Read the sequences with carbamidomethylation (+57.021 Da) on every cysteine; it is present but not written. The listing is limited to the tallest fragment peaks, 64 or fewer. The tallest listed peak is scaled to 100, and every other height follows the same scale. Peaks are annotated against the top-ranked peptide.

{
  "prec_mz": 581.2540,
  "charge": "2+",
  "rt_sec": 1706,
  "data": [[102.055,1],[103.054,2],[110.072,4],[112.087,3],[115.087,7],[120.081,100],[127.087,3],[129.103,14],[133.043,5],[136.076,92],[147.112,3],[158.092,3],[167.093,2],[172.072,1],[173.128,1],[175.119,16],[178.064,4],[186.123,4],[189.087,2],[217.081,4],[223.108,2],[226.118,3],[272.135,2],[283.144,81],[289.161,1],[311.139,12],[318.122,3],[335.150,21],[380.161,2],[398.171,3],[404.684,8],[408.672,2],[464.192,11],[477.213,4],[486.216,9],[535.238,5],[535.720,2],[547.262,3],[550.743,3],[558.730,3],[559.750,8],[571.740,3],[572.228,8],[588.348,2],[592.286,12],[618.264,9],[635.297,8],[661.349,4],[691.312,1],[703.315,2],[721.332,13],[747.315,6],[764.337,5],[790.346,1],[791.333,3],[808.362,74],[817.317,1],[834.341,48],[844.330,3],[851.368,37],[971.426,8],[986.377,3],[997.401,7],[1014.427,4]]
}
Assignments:
175.12 → y1 +R
335.15 → y2 +C
464.19 → y3 +E
592.29 → y4 +K
721.33 → y5 +E
808.36 → y6 +S
404.68 → y6(2+)
971.43 → y7 +Y
486.22 → y7(2+)
158.09 → y1-NH3
318.12 → y2-NH3
703.32 → y5-H2O
790.35 → y6-H2O
791.33 → y6-NH3
477.21 → y7-H2O(2+)
189.09 → internal SE-CO
217.08 → internal SE
102.06 → imm. E
112.09 → imm. R-NH3
120.08 → imm. F
133.04 → imm. C(cam)
136.08 → imm. Y
Rank 1: (+43.01)-FYSEKECR, 60%; alternatively FYSEK(+43.01)ECR, 25%
The doubt is over which residue is modified.

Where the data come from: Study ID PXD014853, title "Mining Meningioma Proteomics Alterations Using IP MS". Sample: Homo sapiens. The sample: material: brain tumor tissue lysate; treatment: immunoprecipitation with anti-ANXA2 antibody; extract: ANXA2 immunoprecipitate, SDS-PAGE separated. Proteolytic enzyme: trypsin. MS instrument: Q Exactive | fragmentation: HCD.